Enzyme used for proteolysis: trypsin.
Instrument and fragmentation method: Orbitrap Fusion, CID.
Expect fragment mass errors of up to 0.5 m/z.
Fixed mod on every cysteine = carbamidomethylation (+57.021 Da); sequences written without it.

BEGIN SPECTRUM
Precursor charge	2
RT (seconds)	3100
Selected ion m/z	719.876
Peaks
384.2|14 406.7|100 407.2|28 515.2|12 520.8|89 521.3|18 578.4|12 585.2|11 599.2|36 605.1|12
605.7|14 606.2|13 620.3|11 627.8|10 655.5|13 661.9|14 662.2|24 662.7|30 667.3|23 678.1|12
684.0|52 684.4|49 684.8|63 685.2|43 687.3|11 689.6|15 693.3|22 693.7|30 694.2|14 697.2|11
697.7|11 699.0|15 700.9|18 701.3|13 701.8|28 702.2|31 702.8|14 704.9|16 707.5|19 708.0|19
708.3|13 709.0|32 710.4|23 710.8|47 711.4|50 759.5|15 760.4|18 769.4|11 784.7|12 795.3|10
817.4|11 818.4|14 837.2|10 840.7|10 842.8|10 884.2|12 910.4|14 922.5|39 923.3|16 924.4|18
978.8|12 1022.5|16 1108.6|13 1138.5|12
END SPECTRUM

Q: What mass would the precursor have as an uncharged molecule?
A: A neutral mass of 1437.737 Da follows from (m/z − 1.00728) × 2.

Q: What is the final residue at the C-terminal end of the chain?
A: R, that is, arginine.

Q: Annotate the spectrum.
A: {"y7^2+": 406.7, "y9^2+": 520.8, "y10^2+": 578.4, "y5": 599.2, "y11^2+": 627.8, "y12^2+": 684.8, "prec-18^2+": 710.8, "y8-17": 910.4, "y9-18": 1022.5}

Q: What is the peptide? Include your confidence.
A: ALVDLDGRYFGGR 99%

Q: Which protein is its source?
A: DNA-damage-repair/toleration protein 111 (DRT111, P42698), residues 348 to 360 (shared; other genes: 2).

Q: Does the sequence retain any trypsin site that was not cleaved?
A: 1 in total, after R8.